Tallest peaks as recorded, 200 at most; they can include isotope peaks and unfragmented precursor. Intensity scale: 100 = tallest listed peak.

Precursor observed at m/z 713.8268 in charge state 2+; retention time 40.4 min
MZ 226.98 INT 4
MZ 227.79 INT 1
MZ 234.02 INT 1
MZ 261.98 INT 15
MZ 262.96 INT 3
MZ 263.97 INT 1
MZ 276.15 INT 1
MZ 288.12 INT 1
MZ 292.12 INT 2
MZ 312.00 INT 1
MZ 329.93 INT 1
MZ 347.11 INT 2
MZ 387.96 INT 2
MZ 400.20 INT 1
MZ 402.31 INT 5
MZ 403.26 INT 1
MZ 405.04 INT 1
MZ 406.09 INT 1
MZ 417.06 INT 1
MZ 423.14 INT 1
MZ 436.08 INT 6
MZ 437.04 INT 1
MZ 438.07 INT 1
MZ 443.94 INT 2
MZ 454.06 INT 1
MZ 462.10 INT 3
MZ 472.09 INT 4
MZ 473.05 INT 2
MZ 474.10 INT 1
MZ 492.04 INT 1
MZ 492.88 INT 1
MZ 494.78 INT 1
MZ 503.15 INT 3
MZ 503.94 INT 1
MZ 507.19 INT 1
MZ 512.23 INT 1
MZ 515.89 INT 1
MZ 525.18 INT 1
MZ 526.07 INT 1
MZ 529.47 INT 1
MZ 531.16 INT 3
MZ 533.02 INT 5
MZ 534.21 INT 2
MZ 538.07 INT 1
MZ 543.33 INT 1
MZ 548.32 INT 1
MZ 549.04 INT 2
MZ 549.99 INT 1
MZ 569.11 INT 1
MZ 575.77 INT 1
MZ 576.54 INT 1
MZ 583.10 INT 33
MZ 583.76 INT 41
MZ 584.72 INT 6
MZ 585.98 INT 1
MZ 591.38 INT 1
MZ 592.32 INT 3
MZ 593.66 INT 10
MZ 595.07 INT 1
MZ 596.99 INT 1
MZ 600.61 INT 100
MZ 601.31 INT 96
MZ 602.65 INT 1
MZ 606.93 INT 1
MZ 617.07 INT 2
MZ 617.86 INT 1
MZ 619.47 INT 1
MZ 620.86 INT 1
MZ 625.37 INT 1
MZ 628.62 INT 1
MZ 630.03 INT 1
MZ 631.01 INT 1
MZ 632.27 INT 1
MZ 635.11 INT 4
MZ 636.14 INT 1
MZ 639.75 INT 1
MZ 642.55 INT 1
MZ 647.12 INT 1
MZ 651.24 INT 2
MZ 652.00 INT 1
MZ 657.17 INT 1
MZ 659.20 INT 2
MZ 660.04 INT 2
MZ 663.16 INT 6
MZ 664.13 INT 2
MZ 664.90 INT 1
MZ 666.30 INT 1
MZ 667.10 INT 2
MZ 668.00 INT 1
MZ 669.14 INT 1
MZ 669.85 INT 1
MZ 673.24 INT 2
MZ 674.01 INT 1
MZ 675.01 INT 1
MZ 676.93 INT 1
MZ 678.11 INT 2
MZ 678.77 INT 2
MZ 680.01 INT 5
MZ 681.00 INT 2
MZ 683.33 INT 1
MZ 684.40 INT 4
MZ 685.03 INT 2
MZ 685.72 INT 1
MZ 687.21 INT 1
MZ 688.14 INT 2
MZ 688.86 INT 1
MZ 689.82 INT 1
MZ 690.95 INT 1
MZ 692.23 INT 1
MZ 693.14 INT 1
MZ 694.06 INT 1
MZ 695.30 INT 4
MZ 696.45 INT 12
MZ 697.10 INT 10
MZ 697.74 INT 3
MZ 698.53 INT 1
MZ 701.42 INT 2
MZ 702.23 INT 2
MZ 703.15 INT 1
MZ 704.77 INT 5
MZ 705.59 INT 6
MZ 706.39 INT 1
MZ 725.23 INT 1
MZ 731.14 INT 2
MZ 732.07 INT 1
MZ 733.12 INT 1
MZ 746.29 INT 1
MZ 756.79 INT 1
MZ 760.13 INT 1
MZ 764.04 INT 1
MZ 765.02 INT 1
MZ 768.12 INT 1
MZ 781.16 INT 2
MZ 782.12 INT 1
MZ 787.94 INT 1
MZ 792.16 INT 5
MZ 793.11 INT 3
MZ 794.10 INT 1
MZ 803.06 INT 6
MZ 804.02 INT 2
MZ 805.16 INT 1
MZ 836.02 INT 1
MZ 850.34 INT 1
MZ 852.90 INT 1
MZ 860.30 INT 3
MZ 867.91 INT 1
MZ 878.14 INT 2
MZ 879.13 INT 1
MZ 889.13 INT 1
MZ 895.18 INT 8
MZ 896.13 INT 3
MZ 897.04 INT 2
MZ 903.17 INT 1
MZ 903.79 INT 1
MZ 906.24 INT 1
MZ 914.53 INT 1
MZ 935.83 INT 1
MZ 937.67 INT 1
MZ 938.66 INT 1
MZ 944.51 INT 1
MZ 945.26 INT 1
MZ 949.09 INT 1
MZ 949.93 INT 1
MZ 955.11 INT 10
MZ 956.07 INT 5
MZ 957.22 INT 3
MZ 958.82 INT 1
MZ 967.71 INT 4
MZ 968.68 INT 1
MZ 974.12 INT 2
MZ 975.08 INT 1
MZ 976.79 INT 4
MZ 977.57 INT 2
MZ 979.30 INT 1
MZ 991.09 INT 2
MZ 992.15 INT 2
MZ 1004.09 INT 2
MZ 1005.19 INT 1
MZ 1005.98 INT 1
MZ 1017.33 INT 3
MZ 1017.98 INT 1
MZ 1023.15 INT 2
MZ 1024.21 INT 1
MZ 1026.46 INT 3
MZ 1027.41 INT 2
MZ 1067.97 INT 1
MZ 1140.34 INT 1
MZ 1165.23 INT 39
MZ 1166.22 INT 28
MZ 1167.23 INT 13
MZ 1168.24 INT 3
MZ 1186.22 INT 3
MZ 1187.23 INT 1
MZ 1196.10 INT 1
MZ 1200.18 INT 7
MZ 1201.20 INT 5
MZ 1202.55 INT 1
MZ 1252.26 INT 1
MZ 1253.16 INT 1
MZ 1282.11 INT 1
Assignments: 436.08 = y3 +C(cam)TR, 792.16 = y6 +ENI, 955.11 = y7 +Y, 1165.23 = y9 +PI, 583.76 = y9(2+), 261.98 = b2 +TC(cam), 472.09 = b4 +PI, 635.11 = b5 +Y, 878.14 = b7 +EN, 531.16 = y4-18, 617.07 = b5-18, 860.30 = b7-18, 704.77 = prec-18(2+), 437.04 = y3 iso1, 636.14 = b5 iso1, 793.11 = y6 iso1, 879.13 = b7 iso1, 956.07 = y7 iso1, 1166.22 = y9 iso1
Ranked matches:
  TC(cam)PIYENIC(cam)TR	0.99
Error: +0.7 ppm
Matched intensity: 24%
Backbone bonds with an ion: 5 of 10
Neutral mass: 1425.639 Da

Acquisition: The digest was prepared with trypsin. How were the ions fragmented? By CID. Expect fragment mass errors of up to 0.5 m/z.